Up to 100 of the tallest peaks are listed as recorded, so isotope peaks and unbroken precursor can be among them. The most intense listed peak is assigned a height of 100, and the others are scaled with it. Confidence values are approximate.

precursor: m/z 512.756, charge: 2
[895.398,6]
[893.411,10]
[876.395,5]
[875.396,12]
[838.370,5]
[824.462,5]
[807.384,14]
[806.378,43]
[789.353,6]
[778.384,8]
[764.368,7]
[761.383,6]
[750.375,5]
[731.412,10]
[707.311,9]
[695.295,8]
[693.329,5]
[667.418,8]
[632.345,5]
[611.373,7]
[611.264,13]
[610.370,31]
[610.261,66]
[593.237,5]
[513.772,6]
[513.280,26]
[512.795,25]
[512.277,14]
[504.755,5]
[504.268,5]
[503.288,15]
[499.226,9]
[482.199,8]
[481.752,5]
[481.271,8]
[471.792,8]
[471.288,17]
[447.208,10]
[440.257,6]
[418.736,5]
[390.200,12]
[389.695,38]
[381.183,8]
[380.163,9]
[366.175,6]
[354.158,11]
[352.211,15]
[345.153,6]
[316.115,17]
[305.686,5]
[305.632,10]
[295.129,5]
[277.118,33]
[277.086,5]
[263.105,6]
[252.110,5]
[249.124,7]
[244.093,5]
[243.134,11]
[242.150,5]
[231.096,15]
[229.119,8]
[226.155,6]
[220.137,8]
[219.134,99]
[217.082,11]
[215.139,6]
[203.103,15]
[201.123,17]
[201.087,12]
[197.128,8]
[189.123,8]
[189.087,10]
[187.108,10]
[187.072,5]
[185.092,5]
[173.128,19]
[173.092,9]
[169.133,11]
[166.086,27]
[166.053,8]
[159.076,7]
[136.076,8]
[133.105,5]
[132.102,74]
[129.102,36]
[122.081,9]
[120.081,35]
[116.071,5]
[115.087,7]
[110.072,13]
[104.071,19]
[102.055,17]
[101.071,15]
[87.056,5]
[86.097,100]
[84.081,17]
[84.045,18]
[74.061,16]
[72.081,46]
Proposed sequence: TENHQPVSL [very strong, 99%]
Mods: none
Molecular formula: C43H69N13O16
Theoretical neutral mass: 1023.4985 Da
Matched intensity: 51%
Bonds covered: 6 of 8
Protein: Zinc finger protein 75A (ZNF75A, Q96N20)
Residues: 78-86
Stretches of unproven order: T1-E2, N3-H4
Annotation: 72.08: V immonium, 74.06: a1, 84.05: E-18 immonium, 86.10: L/I immonium, 87.06: N immonium, 101.07: Q immonium, 102.06: E immonium, 110.07: H immonium, 132.10: y1, 133.11: y1 M+1, 169.13: PV-28 internal, 187.11: VS internal, 197.13: PV internal, 201.12: y2-18, 203.10: a2, 219.13: y2, 220.14: y2 M+1, 231.10: b2, 244.09: EN internal, 252.11: NH internal, 305.63: b5(2+), 345.15: b6-18(2+), 354.16: b6(2+), 447.21: b8(2+), 482.20: b4, 593.24: b5-17, 610.26: b5, 611.26: b5 M+1, 707.31: b6, 778.38: a7, 789.35: b7-17, 806.38: b7, 807.38: b7 M+1, 875.40: b8-18, 876.40: b8-18 M+1, 893.41: b8

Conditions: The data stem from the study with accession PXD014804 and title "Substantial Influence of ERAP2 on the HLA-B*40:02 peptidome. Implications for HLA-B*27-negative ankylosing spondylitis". Source organism: Homo sapiens. Conditions of this sample: strain: HMy2.C1R transfected with HLA-B*40:02; material: B lymphoblastoid cells; extract: HLA class I-bound peptides (W6/32 immunoaffinity, acid elution). No protease was added before measurement. Instrument: Q Exactive, HCD.